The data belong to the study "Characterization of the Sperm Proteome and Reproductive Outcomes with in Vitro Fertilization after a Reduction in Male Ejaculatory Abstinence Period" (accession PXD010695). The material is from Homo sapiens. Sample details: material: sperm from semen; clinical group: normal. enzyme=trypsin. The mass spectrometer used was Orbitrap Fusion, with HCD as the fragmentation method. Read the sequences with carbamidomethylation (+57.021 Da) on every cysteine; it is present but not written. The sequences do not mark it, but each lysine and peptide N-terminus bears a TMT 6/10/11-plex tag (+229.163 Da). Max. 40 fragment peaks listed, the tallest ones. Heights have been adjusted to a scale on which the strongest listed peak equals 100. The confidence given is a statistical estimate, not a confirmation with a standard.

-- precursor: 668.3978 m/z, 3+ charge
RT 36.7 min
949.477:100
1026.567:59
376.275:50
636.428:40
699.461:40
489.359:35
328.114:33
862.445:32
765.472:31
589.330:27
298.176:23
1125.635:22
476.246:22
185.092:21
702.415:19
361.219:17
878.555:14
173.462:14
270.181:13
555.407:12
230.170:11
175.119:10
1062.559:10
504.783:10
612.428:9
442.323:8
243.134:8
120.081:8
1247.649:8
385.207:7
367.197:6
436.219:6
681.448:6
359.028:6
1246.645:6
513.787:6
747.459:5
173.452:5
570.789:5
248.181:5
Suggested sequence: VILGSPDDVLEFLK
Conf.: high, 99%
Error: -2.0 ppm
Protein match: Fructose-1,6-bisphosphatase 1 (FBP1, P09467)
Species: Homo sapiens
Specificity: one end was not made by the enzyme
Ion assignments: 120.081 imm. F | 185.092 internal-SP | 230.170 cleaved tag | 243.134 internal-LE | 328.114 internal-PDD | 376.275 y1 | 442.323 b2 | 489.359 y2 | 555.407 b3 | 612.428 b4 | 636.428 y3 | 681.448 b5-H2O | 699.461 b5 | 747.459 y4-H2O | 765.472 y4 | 878.555 y5 | 1026.567 b8 | 1125.635 b9